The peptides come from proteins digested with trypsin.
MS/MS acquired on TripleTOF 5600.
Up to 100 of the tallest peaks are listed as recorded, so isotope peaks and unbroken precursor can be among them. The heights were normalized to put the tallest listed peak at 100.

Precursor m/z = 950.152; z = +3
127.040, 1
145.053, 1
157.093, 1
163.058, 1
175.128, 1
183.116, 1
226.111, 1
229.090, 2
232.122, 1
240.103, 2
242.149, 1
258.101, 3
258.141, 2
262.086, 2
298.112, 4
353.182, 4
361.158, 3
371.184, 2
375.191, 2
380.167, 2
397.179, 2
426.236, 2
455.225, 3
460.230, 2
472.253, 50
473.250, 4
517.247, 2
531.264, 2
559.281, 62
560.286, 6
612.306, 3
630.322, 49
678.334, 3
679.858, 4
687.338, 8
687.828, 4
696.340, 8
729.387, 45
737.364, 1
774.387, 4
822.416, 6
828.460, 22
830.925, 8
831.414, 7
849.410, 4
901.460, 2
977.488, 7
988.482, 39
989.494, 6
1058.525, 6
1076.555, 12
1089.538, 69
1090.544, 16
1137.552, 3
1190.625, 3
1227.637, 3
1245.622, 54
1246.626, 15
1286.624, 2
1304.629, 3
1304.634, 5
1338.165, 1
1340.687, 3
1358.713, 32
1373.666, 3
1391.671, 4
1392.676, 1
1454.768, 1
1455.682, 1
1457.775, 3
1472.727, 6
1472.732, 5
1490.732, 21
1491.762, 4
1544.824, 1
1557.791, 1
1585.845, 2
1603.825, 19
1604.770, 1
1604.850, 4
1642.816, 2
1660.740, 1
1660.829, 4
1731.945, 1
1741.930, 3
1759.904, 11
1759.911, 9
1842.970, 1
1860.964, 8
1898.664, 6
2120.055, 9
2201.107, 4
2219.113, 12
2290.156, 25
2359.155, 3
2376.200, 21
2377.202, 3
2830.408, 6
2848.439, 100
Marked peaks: 2848.439 p, 1089.538 y10, 559.281 y5, 1245.622 y12, 472.253 y4, 630.322 y6, 729.387 y7, 988.482 y9, 1358.713 y13, 2290.156 b22, 828.460 y8, 1490.732 b14, 1603.825 b15, 1090.544 y10 M+1, 1246.626 y12 M+1, 2219.113 b21, 1076.555 b10, 1759.911 b17, 2120.055 b20, 830.925 b16^2+, 687.338 b13-18^2+, 696.340 b13^2+, 1860.964 b18, 831.414 b8-18, 977.488 b9, 1472.727 b14-18, 560.286 y5 M+1, 822.416 b16-17^2+, 1058.525 b10-18, 1304.634 b12, 2201.107 b21-18, 849.410 b8, 679.858 y13^2+, 687.828 b13-17^2+, 774.387 b7-18, 1660.829 b16, 353.182 b3-18, 1391.671 b13, 1373.666 b13-18, 2359.155 b23-18, 1457.775 y14, 612.306 y6-18, 1227.637 y12-18, 455.225 y4-17, 1340.687 y13-18, 1741.930 b17-18, 1642.816 b16-18, 240.103 b2-18, 380.167 int. HGGQ, 262.086 int. TC(cam), 1286.624 b12-18, 242.149 int. QI, 1392.676 b13 M+1, 1544.824 y15, 1842.970 b18-18, 737.364 b14-17^2+
Shortlist:
1) EQILNHGGQVNNSVLGVTC(cam)VVASPAER: very high
Calculated mass: 2847.4297 Da | Matched intensity: 86% | Backbone bonds with an ion: 15 of 26